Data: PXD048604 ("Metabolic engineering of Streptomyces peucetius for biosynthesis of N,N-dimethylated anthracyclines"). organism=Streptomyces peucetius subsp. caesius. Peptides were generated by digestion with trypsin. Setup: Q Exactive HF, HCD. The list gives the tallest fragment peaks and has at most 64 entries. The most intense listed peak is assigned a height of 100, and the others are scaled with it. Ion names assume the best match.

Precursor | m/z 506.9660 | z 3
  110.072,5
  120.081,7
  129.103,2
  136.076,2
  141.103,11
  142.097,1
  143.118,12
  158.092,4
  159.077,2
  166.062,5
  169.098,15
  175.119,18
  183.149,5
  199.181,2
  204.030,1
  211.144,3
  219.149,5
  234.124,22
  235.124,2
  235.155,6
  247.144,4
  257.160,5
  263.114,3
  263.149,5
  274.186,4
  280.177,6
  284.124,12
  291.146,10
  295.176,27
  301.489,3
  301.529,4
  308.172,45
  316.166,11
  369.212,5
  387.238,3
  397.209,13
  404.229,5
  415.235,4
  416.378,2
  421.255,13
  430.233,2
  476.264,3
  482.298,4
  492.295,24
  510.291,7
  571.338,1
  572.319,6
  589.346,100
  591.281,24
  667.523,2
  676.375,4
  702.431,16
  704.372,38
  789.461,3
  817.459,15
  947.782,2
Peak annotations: 110.072: immonium H | 120.081: immonium F | 141.103: int. PA-CO | 143.118: a1 | 158.092: y1-NH3 | 169.098: int. PA | 175.119: y1 | 183.149: int. LP-CO | 211.144: int. LP | 219.149: int. FV-CO | 247.144: int. FV | 257.160: y2-NH3 | 274.186: y2 | 280.177: a2 | 284.124: int. PAD | 295.176: y5(2+) | 308.172: b2 | 316.166: int. PAF | 397.209: int. PADL | 404.229: y3-NH3 | 415.235: int. PAFV | 421.255: y3 | 476.264: b4 | 492.295: y4 | 510.291: int. PADLI | 572.319: y5-NH3 | 589.346: y5 | 591.281: b5 | 676.375: a6 | 702.431: y6 | 704.372: b6 | 789.461: a7 | 817.459: b7
ID: (cam)-LHPADLILPAFVR
Conf.: low
Other candidates: LH(cam)PADLILPAFVR (very low)
Neutral mass: 1517.876 Da